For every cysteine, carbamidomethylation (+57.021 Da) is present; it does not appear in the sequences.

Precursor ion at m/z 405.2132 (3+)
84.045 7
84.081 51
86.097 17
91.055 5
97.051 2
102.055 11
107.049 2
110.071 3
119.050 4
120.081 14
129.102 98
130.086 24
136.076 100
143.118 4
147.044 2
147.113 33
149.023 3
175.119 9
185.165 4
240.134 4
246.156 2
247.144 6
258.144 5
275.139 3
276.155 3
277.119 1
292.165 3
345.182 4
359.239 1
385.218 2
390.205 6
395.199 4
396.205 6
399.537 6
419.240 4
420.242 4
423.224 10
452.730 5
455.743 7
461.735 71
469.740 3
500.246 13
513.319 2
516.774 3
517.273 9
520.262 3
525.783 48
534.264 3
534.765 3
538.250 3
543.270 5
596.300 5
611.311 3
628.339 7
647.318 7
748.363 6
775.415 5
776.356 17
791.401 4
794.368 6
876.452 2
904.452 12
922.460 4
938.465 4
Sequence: YKLRDDFEK
Reliability: 99%
Modified residues: none
Monoisotopic mass: 1212.6139 Da
Precursor mass error: +3.2 ppm
Explained intensity: 80%
Bonds covered: 6 of 8
Protein: Thyroid hormone receptor-associated protein 3 (THRAP3, Q9Y2W1)
Position in protein: 412-420
Organism: Homo sapiens
Order not shown by the fragments: L3-D5
Annotated peaks:
- 84.045: imm. E-H2O
- 84.081: imm. K-NH3
- 86.097: imm. L/I
- 102.055: imm. E
- 120.081: imm. F
- 129.102: y1-H2O
- 130.086: y1-NH3
- 136.076: imm. Y
- 147.113: y1
- 258.144: y2-H2O
- 275.139: b2-NH3
- 276.155: y2
- 277.119: internal-FE
- 292.165: b2
- 385.218: internal-LRD
- 396.205: b6++
- 399.537: parent-NH3+++
- 423.224: y3
- 452.730: y7-H2O++
- 461.735: y7++
- 469.740: b7++
- 500.246: internal-LRDD
- 516.774: y8-H2O++
- 517.273: y8-NH3++
- 525.783: y8++
- 534.264: b8++
- 534.765: b8++ 13C
- 538.250: y4
- 791.401: b6
- 904.452: y7-H2O
- 922.460: y7
- 938.465: b7

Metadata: Biological source: Homo sapiens. Sample details: strain: HEK293T; material: cells. The enzyme used for digestion was trypsin. Fragmentation used: HCD.